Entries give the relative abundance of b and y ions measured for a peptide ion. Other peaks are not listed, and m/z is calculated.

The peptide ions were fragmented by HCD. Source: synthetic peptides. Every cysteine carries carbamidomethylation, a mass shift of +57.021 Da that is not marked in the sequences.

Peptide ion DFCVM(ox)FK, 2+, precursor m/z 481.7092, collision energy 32
(147.113, 167) [y1];(263.103, 146) [b2];(294.181, 271) [y2];(350.661, 83) [y5^2];(423.133, 62) [b3];
(424.196, 62) [y6^2];(441.217, 417) [y3];(540.285, 458) [y4];(700.316, 1000) [y5];(847.384, 125) [y6]

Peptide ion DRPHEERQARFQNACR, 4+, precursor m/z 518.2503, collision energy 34
(436.223, 77) [y10^3];(479.237, 1000) [y11^3];(600.289, 539) [y14^3];(635.290, 231) [b5]

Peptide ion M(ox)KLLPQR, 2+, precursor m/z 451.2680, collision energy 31
(175.119, 180) [y1];(276.138, 260) [b2];(303.178, 20) [y2];(377.750, 80) [y6^2];(389.222, 280) [b3];
(400.230, 820) [y3];(502.306, 90) [b4];(513.314, 730) [y4];(626.398, 1000) [y5];(754.493, 100) [y6]

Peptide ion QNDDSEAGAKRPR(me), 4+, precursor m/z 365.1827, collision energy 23
(233.486, 20) [y6^3];(243.109, 10) [b2];(257.165, 150) [y7^3];(285.695, 10) [y4^2];(321.214, 20) [y5^2];
(329.189, 50) [y9^3];(349.725, 570) [y6^2];(358.136, 10) [b3];(367.532, 20) [y10^3];(385.243, 1000) [y7^2];
(405.874, 40) [y11^3];(449.764, 250) [y8^2];(473.163, 40) [b4];(493.281, 180) [y9^2];(550.794, 50) [y10^2];
(560.195, 60) [b5];(689.237, 10) [b6]

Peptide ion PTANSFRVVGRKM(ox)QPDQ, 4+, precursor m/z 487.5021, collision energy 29
(147.076, 740) [y1];(199.108, 190) [b2];(262.103, 70) [y2];(270.145, 20) [b3];(359.156, 120) [y3];
(384.188, 10) [b4];(387.698, 20) [b7^2];(437.233, 20) [b8^2];(471.220, 10) [b5];(486.767, 30) [b9^2];
(487.598, 130) [b13^3];(515.277, 20) [b10^2];(521.940, 10) [y13^3];(530.284, 200) [b14^3];(537.772, 10) [y9^2];
(559.955, 40) [y14^3];(562.635, 130) [b15^3];(583.634, 440) [y15^3];(587.306, 30) [y10^2];(593.328, 10) [b11^2];
(600.977, 580) [b16^3];(617.316, 1000) [y16^3];(665.356, 20) [y11^2];(730.893, 10) [b13^2];(774.389, 10) [b7];
(782.407, 20) [y13^2];(794.922, 30) [b14^2];(839.428, 40) [y14^2];(843.449, 30) [b15^2]

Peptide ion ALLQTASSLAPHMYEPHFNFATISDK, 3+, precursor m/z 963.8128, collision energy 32
(147.113, 141) [y1];(185.128, 1000) [b2];(262.140, 91) [y2];(298.213, 344) [b3];(349.172, 424) [y3];
(426.271, 91) [b4];(462.256, 202) [y4];(527.319, 71) [b5];(563.304, 252) [y5];(590.293, 101) [y10^2];
(598.356, 61) [b6];(634.341, 192) [y6];(638.820, 212) [y11^2];(781.409, 131) [y7];(850.393, 131) [y14^2];
(895.452, 293) [y8];(918.922, 293) [y15^2];(967.449, 980) [y16^2];(997.993, 40) [b18^2];(1002.967, 293) [y17^2];
(1042.520, 172) [y9];(1059.509, 151) [y18^2];(1103.025, 232) [y19^2];(1146.541, 414) [y20^2];(1179.579, 91) [y10];
(1182.060, 333) [y21^2];(1214.591, 51) [b22^2];(1232.584, 495) [y22^2];(1276.632, 667) [y11];(1296.613, 91) [y23^2];
(1353.155, 61) [y24^2];(1405.675, 111) [y12];(1568.738, 222) [y13];(1613.799, 51) [b15];(1699.778, 162) [y14];
(1933.890, 162) [y16]

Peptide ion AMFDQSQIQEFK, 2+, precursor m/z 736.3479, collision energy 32
(147.113, 280) [y1];(203.085, 780) [b2];(294.181, 480) [y2];(423.224, 300) [y3];(465.180, 130) [b4];
(551.282, 640) [y4];(664.366, 510) [y5];(792.425, 310) [y6];(879.457, 980) [y7];(1007.516, 350) [y8];
(1122.543, 1000) [y9];(1269.611, 730) [y10]

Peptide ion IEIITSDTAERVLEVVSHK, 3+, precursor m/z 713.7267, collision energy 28
(147.113, 40) [y1];(243.134, 780) [b2];(284.172, 40) [y2];(356.218, 300) [b3];(371.204, 70) [y3];
(469.302, 30) [b4];(470.272, 20) [y4];(569.341, 40) [y5];(570.350, 20) [b5];(633.862, 20) [y11^2];
(684.386, 80) [y12^2];(698.383, 40) [y6];(741.899, 70) [y13^2];(772.409, 20) [b7];(785.415, 220) [y14^2];
(785.920, 200) [b14^2];(835.939, 990) [y15^2];(884.988, 30) [b16^2];(892.481, 670) [y16^2];(949.023, 1000) [y17^2];
(1013.544, 210) [y18^2];(1367.764, 20) [y12]

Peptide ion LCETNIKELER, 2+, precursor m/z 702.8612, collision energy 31
(175.119, 240) [y1];(274.122, 420) [b2];(304.162, 80) [y2];(403.165, 120) [b3];(417.246, 170) [y3];
(451.259, 20) [y7^2];(501.783, 190) [y8^2];(504.212, 40) [b4];(546.288, 240) [y4];(566.304, 150) [y9^2];
(618.255, 110) [b5];(646.319, 1000) [y10^2];(674.383, 640) [y5];(731.339, 70) [b6];(787.467, 260) [y6];
(901.510, 360) [y7];(1002.558, 540) [y8];(1131.600, 790) [y9];(1291.631, 100) [y10]

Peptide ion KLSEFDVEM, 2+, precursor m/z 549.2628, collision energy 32
(150.058, 1000) [y1];(242.186, 50) [b2];(279.101, 80) [y2];(329.218, 30) [b3];(360.682, 10) [b6^2];
(458.261, 90) [b4];(605.329, 140) [b5];(720.356, 840) [b6];(819.425, 570) [b7];(948.467, 290) [b8]

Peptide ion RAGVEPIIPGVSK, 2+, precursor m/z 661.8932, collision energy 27
(147.113, 90) [y1];(234.145, 280) [y2];(333.213, 30) [y3];(362.211, 10) [b7^2];(390.235, 10) [y4];
(418.753, 40) [b8^2];(470.279, 10) [y9^2];(487.287, 890) [y5];(495.790, 30) [b10^2];(513.278, 120) [b5];
(545.324, 10) [b11^2];(600.372, 50) [y6];(723.415, 150) [b7];(810.508, 50) [y8];(836.499, 1000) [b8];
(990.573, 80) [b10];(1089.641, 200) [b11];(1166.678, 10) [y12];(1176.674, 90) [b12]